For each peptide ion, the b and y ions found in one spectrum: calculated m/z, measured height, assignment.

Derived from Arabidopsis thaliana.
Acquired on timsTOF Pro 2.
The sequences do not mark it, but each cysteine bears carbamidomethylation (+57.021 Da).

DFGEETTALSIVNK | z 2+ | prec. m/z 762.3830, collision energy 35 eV
263.10	45	b2
320.12	50	b3
360.22	73	y3
449.17	53	b4
473.31	41	y4
560.34	46	y5
578.21	53	b5
673.42	49	y6
679.26	35	b6
744.46	44	y7
845.51	45	y8
946.56	47	y9
1075.60	100	y10
1261.66	35	y12

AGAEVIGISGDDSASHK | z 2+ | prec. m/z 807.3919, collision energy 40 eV
329.15	70	b4
371.20	92	y3
428.21	25	b5
442.24	30	y4
541.30	96	b6
644.30	93	y6
711.40	84	b8
759.33	94	y7
816.35	22	y8
903.38	86	y9
1073.49	100	y11
1186.57	98	y12
1243.58	43	b14
1285.64	34	y13

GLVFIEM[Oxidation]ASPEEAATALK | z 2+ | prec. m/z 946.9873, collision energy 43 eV
270.18	61	b3
417.25	66	b4
530.33	93	b5
574.36	13	y6
806.41	59	b7
877.45	100	b8
929.49	58	y9
964.48	63	b9
1016.53	49	y10
1087.56	52	y11
1234.60	30	y12
1363.64	29	y13
1461.69	62	b14
1476.73	33	y14

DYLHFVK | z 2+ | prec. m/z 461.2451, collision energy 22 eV
392.18	68	b3
529.24	91	b4
530.31	87	y4
643.39	73	y5
676.31	100	b5
775.38	41	b6

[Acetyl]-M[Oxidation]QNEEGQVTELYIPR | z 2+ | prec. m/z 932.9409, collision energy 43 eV
272.17	64	y2
385.26	59	y3
432.15	64	b3
548.32	29	y4
561.20	81	b4
661.40	83	y5
690.24	72	b5
747.26	46	b6
790.45	36	y6
875.32	63	b7
891.49	100	y7
974.39	19	b8
990.56	48	y8
1075.44	25	b9
1118.62	34	y9
1175.64	39	y10
1304.68	55	y11
1317.56	30	b11
1675.83	12	y14

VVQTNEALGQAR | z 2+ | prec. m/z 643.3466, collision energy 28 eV
327.20	100	b3
431.24	72	y4
544.32	75	y5
615.36	95	y6
671.34	48	b6
742.37	62	b7
744.40	83	y7
858.44	97	y8
959.49	75	y9
1087.55	60	y10

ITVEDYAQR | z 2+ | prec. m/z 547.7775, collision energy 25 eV
303.18	60	y2
374.21	35	y3
537.28	24	y4
652.30	21	y5
781.35	35	y6
880.42	40	y7
981.46	100	y8

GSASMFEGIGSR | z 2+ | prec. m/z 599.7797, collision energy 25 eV
303.13	6	b4
319.17	59	y3
432.26	41	y4
434.17	100	b5
489.28	59	y5
618.32	64	y6
765.39	55	y7
896.43	22	y8
983.46	45	y9

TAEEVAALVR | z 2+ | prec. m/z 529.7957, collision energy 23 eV
431.18	94	b4
458.31	23	y4
529.35	68	y5
530.25	100	b5
628.41	30	y6
672.32	80	b7
757.46	43	y7
886.50	22	y8
957.54	31	y9

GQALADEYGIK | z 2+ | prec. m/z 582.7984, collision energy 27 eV
317.22	49	y3
480.28	47	y4
724.35	60	y6
795.39	100	y7
908.47	44	y8
979.51	48	y9

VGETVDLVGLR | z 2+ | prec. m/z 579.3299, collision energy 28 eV
286.14	31	b3
345.22	32	y3
444.29	59	y4
557.38	45	y5
601.28	29	b6
672.40	100	y6
771.47	46	y7
872.52	45	y8
983.54	21	b10
1001.56	20	y9
1058.58	59	y10

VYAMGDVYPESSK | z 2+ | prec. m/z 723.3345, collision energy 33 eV
263.14	90	b2
334.18	30	b3
547.27	100	y5
710.34	48	y6
736.33	72	b7
809.40	46	y7
924.43	32	y8
981.45	52	y9
1112.49	82	y10
1183.53	94	y11

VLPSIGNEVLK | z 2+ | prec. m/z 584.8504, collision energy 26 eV
359.27	100	y3
659.37	66	y6
772.46	36	y7
859.49	57	y8
956.54	52	y9